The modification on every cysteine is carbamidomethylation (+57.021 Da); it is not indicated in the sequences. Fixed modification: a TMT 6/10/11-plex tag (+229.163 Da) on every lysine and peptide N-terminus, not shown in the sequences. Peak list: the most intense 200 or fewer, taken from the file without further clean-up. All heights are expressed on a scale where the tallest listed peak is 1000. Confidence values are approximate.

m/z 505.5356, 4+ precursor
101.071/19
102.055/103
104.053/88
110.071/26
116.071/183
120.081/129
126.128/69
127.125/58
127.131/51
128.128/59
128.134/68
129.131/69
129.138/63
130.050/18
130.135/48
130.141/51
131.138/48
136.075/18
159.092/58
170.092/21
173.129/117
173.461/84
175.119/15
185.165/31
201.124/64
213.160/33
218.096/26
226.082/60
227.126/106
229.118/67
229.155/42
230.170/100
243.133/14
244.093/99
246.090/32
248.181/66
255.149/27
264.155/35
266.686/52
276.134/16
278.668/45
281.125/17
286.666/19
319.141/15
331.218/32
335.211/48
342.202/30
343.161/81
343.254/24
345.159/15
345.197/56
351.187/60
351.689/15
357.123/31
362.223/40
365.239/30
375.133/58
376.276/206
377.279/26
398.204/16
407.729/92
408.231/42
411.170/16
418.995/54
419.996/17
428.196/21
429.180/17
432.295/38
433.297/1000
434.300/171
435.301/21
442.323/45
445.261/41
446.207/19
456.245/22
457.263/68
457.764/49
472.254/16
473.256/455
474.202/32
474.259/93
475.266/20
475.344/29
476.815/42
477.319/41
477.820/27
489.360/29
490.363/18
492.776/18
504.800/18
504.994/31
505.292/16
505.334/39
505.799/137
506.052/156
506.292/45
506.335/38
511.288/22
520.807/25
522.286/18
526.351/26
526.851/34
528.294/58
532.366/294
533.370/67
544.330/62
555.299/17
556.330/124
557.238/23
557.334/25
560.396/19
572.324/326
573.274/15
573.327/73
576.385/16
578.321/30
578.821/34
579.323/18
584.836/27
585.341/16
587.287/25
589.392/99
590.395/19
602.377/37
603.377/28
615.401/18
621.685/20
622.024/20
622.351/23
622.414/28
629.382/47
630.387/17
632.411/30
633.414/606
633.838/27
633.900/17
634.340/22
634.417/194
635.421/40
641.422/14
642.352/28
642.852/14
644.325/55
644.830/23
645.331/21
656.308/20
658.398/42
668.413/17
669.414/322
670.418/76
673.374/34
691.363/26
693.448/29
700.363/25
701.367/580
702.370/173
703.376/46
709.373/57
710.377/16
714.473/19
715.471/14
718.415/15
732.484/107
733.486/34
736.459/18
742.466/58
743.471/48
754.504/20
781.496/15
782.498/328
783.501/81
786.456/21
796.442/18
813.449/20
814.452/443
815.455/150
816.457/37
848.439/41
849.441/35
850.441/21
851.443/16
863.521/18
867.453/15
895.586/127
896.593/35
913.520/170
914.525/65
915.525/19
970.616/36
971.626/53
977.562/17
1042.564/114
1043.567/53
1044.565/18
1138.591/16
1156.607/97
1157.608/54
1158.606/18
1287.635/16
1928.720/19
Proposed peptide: DQVELVENMVTVGK - firm, 99%
Theoretical neutral mass: 2018.1124 Da
Precursor mass error: +0.5 ppm
Cleavages seen: 13 of 13
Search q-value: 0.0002
Protein match: Adenosine 5'-monophosphoramidase HINT3 (HINT3, Q9NQE9)
Residues: 102-115
Organism: Homo sapiens
Order taken from the database: none
Identified fragments: y1 at 376.28; y2 at 433.30; y3 at 532.37; y3²⁺ at 266.69; y4 at 633.41; y5 at 732.48; y6 at 863.52; y7 at 977.56; b1 at 345.20; b2 at 473.26; b3 at 572.32; b4 at 701.37; b5 at 814.45; b6 at 913.52; b7 at 1042.56; b8 at 1156.61; b9 at 1287.64; y4-H2O at 615.40; y5-H2O at 714.47; b3-NH3 at 555.30; b5-H2O at 796.44; b8-H2O at 1138.59; a2 at 445.26; a3 at 544.33; a4 at 673.37; a5 at 786.46; int(VT-CO) at 173.13; int(LV-CO) at 185.17; int(VT) at 201.12; int(LV) at 213.16; int(NM-CO) at 218.10; int(EN-H2O) at 226.08; int(VE) at 229.12; int(EL) at 243.13; int(EN) at 244.09; int(NM) at 246.09; int(VEL) at 342.20; int(VEN) at 343.16; int(NMV) at 345.16; int(ENM-H2O) at 357.12; int(ENM) at 375.13; int(NMVT) at 446.21; int(LVEN) at 456.25; int(VENM) at 474.20; immonium Q at 101.07; immonium E at 102.06; immonium M at 104.05; whole tag at 230.17; tag reporter at 126.13; tag reporter at 127.13; tag reporter at 127.13; tag reporter at 128.13; tag reporter at 128.13; tag reporter at 129.13; tag reporter at 129.14; tag reporter at 130.14; tag reporter at 130.14; tag reporter at 131.14; y1 isotope at 377.28; y2 isotope at 434.30; y2 2nd isotope at 435.30; b2 isotope at 474.26; b2 2nd isotope at 475.27; y3 isotope at 533.37; b3 isotope at 573.33; b4 isotope at 702.37; b4 2nd isotope at 703.38; y5-H2O isotope at 715.47; y5 isotope at 733.49; b5 isotope at 815.46; b5 2nd isotope at 816.46; b6 isotope at 914.53; b6 2nd isotope at 915.53; b7 isotope at 1043.57; b7 2nd isotope at 1044.57; b8 isotope at 1157.61; b8 2nd isotope at 1158.61

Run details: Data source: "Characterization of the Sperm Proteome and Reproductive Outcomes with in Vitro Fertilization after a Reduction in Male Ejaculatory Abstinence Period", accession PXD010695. Organism: Homo sapiens. Sample conditions: material: sperm from semen; clinical group: normal. Proteins were proteolysed with trypsin. The mass spectrometer used was Orbitrap Fusion, with HCD as the fragmentation method.